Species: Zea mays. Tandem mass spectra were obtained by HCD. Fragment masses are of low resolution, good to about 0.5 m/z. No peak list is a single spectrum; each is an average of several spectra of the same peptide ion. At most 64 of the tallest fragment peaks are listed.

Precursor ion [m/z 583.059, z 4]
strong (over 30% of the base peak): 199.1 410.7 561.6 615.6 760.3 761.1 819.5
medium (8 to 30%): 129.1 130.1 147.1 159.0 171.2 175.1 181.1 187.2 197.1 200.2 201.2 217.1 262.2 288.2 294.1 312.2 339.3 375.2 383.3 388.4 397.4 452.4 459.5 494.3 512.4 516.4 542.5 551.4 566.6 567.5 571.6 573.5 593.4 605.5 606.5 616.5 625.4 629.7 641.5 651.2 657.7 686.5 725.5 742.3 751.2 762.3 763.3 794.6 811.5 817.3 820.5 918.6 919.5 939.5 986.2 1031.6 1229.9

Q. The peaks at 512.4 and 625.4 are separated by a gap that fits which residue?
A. They sit 113.0 apart, and that matches leucine or isoleucine (L/I) (residue mass 113.1).

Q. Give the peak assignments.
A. y1 +K = 147.1, y2 +D = 262.2, y3 +L = 375.2, y4 +H = 512.4, y5 +I = 625.4, y7 +GH = 819.5, y8 +V = 918.6, y9 +L = 1031.6, y9^2 = 516.4, y11 +PT = 1229.9, y11^2 = 615.6, y12^2 +A = 651.2, y13^2 +A = 686.5, y14^2 +E = 751.2, y15^2 +S = 794.6, y1-H2O = 129.1, y4-H2O = 494.3, b3-NH3 = 339.3, b7-NH3 = 725.5, y11^3 or y7^2 = 410.7, y7 iso1 = 820.5, y8 iso1 = 919.5

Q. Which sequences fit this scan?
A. QINLDGTSEAAPTLVGHIHLDK [secure]